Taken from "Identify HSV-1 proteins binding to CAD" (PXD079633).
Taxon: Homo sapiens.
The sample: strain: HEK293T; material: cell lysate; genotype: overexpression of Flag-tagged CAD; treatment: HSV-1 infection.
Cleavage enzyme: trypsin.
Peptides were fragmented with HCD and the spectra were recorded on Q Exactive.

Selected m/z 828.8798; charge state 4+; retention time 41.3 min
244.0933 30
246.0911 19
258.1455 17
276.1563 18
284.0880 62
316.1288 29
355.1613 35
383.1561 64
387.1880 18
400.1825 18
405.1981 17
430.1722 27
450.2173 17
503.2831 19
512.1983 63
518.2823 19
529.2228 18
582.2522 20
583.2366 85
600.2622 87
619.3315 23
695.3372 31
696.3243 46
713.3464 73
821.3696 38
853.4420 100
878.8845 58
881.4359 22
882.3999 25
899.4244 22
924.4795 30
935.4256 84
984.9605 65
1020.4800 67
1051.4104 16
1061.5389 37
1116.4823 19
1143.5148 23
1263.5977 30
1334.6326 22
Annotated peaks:
244.0933: EN internal
246.0911: NM internal
258.1455: y2-H2O
276.1563: y2
284.0880: b2-NH3
316.1288: WE internal
383.1561: b3-NH3
387.1880: y3-H2O
400.1825: b3
405.1981: y3
430.1722: WEN internal
512.1983: b4-NH3
518.2823: y4
529.2228: b4
582.2522: b5-H2O
583.2366: b5-NH3
600.2622: b5
619.3315: y5
695.3372: b6-H2O
696.3243: b6-NH3
713.3464: b6
821.3696: y14++
853.4420: y7
878.8845: y15++
882.3999: b7-NH3
899.4244: b7
924.4795: y8
935.4256: y16++
984.9605: y17++
1020.4800: y18++
1061.5389: y9
1263.5977: y11
1334.6326: y12
Proposed sequence: QD[Carbamidomethyl]VEALWENMAVIDC[Carbamidomethyl]FASDHAPHTLEEK (50%) or [Carbamidomethyl]-QDVEALWENMAVIDC[Carbamidomethyl]FASDHAPHTLEEK (10%)